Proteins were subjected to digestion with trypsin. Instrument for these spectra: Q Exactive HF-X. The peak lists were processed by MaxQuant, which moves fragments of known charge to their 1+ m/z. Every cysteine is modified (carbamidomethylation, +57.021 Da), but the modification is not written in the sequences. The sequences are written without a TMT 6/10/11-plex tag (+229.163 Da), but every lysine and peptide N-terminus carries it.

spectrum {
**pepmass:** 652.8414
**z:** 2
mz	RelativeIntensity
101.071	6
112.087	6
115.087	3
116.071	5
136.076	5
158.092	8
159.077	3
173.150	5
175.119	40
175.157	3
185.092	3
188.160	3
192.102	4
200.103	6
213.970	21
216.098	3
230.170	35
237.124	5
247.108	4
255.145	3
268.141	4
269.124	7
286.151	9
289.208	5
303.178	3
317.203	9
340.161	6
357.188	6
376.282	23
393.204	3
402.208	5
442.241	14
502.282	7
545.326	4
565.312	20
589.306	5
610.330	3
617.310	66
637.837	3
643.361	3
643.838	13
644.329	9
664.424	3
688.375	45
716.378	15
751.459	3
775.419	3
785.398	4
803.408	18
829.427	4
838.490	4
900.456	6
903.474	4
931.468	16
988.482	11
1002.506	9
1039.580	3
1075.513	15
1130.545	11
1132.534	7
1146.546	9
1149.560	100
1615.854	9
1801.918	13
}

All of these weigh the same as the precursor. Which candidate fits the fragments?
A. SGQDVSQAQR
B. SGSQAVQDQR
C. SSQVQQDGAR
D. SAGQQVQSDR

Answer: A

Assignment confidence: high, 99%
Marked peaks:
Q immonium: 101.071
R-NH3 immonium: 112.087
y1-NH3: 158.092
y1: 175.119
QA internal: 200.103
SQ internal: 216.098
tag ion: 230.170
y2-NH3: 286.151
a1: 289.208
y2: 303.178
b1: 317.203
y3-NH3: 357.188
y7++: 402.208
b3: 502.282
y5: 589.306
b4: 617.310
parent-H2O++: 643.838
parent-NH3++: 644.329
y6: 688.375
b5: 716.378
a6: 775.419
b6-H2O: 785.398
b6: 803.408
a7: 903.474
b7: 931.468
y9: 988.482
b8: 1002.506